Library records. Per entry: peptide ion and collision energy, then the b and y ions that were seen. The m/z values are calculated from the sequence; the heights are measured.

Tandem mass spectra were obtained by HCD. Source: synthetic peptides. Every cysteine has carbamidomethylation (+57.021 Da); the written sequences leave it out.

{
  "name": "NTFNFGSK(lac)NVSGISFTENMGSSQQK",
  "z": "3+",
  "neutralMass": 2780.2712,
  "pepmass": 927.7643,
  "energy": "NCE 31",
  "mz": [634.315, 147.113, 1109.489, 477.209, 490.262, 1256.558, 216.098, 577.294, 879.399, 275.171, 1181.559, 850.401, 1343.590, 1146.516, 624.278, 1008.441, 1325.612, 765.356, 541.749, 907.423, 681.299, 634.799, 1600.727, 763.368, 363.166, 555.248, 628.782, 800.867, 1456.674, 1153.042, 1773.844, 672.298],
  "abundance": [100, 93, 90, 65, 57, 52, 51, 48, 48, 41, 31, 31, 30, 27, 26, 25, 22, 21, 14, 11, 11, 10, 9, 9, 8, 8, 6, 4, 3, 3, 2, 2],
  "ion": ["y_6", "y_1", "y_10", "b_4", "y_4", "y_11", "b_2", "y_5", "y_8", "y_2", "b_10", "y_16^2+", "y_12", "b_21^2+", "b_5", "y_9", "b_12", "y_7", "b_9^2+", "y_17^2+", "b_6", "b_11^2+", "y_15", "b_14^2+", "b_3", "y_10^2+", "y_11^2+", "y_15^2+", "y_13", "y_21^2+", "b_16", "y_12^2+"]
}

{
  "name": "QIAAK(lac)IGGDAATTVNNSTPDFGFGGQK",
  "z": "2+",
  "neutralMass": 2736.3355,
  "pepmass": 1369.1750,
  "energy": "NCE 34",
  "mz": [952.452, 740.373, 384.224, 593.304, 389.214, 313.187, 584.340, 1368.618, 536.283, 1140.532, 1053.500, 1270.664, 1254.575, 242.150, 332.193],
  "abundance": [100, 47, 36, 36, 34, 24, 22, 20, 19, 16, 16, 13, 13, 12, 12],
  "ion": ["y_9", "y_7", "b_4", "y_6", "y_4", "b_3", "b_5", "y_13", "y_5", "y_11", "y_10", "b_13", "y_12", "b_2", "y_3"]
}

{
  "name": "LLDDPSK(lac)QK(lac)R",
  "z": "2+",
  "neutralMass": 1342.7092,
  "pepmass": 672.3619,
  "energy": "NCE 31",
  "mz": [887.495, 1117.548, 444.251, 227.175, 503.294, 1002.521, 175.119, 790.442, 342.202, 501.764, 457.229, 1230.632, 375.235, 703.410, 559.278, 641.314, 1169.605, 841.430],
  "abundance": [100, 56, 45, 44, 30, 25, 22, 15, 14, 10, 8, 8, 7, 7, 2, 1, 1, 1],
  "ion": ["y_6", "y_8", "y_6^2+", "b_2", "y_3", "y_7", "y_1", "y_5", "b_3", "y_7^2+", "b_4", "y_9", "y_2", "y_4", "y_8^2+", "b_6", "b_9", "b_7"]
}